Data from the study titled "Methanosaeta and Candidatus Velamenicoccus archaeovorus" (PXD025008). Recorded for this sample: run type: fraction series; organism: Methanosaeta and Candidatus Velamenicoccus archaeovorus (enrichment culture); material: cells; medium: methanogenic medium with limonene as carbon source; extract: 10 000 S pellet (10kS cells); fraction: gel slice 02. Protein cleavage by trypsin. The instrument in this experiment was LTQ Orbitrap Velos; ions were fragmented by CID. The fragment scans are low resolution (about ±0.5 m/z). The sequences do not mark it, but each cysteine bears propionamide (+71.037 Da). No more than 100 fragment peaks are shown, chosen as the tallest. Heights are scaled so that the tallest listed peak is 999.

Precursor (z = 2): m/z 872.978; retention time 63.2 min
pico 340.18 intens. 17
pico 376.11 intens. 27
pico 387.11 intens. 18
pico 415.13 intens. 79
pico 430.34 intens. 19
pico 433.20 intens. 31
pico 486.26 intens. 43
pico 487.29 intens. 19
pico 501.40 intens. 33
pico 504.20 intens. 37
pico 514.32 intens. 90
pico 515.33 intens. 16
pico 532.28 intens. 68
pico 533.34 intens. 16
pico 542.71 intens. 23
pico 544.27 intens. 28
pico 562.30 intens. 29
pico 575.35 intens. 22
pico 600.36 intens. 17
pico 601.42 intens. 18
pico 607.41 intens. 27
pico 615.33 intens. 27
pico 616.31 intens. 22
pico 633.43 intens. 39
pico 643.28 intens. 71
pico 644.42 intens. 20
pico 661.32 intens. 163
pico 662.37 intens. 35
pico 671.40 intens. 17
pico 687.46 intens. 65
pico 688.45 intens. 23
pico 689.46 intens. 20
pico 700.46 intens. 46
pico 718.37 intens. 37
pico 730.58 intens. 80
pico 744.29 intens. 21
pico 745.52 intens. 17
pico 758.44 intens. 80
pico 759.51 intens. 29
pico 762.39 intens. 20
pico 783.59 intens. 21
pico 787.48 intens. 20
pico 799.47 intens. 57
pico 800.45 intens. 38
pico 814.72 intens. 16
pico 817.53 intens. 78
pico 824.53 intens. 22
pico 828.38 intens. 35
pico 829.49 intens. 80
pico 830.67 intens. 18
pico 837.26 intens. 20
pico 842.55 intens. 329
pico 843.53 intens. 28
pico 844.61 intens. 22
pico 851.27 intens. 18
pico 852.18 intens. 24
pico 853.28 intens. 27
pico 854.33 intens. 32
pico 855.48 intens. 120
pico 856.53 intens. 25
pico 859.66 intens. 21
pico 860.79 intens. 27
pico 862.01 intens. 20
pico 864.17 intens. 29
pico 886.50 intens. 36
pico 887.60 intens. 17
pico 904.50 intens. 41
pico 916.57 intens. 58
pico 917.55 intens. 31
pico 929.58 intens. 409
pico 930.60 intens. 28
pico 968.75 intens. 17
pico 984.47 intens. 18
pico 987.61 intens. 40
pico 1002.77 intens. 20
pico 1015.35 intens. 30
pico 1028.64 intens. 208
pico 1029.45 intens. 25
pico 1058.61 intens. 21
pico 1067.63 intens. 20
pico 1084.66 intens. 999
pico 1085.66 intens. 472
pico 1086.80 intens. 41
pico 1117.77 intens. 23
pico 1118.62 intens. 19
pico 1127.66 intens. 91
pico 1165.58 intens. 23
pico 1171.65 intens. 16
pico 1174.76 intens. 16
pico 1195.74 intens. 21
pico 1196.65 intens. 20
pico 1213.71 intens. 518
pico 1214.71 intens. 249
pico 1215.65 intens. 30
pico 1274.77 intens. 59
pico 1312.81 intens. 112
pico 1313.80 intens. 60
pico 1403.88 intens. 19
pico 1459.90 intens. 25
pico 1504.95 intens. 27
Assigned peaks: b4-H2O at 415.13, y4 at 430.34, b4 at 433.20, y5 at 501.40, b5-H2O at 514.32, b5-H2O M+1 at 515.33, b5 at 532.28, b5 M+1 at 533.34, y13^2 at 607.41, a6 at 633.43, b6-H2O at 643.28, b6-H2O M+1 at 644.42, b6 at 661.32, b6 M+1 at 662.37, y7 at 687.46, y7 M+1 at 688.45, y15^2 at 730.58, y9 or b8 at 829.49, b11 at 1058.61, y12-NH3 at 1067.63, y12 at 1084.66, y12 M+1 at 1085.66, b12-H2O at 1127.66, y13-H2O at 1195.74, y13 at 1213.71, y13 M+1 at 1214.71, y14 at 1312.81, y14 M+1 at 1313.80, y15 at 1459.90
Top candidate: EGVFVEPASAASVAGILK
Probability correct: 0.99
Explained intensity: 55%; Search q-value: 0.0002; Precursor neutral mass: 1743.941 Da; Residues the ladder does not order: E1-V3, P7-A11, S12-V13, G15-K18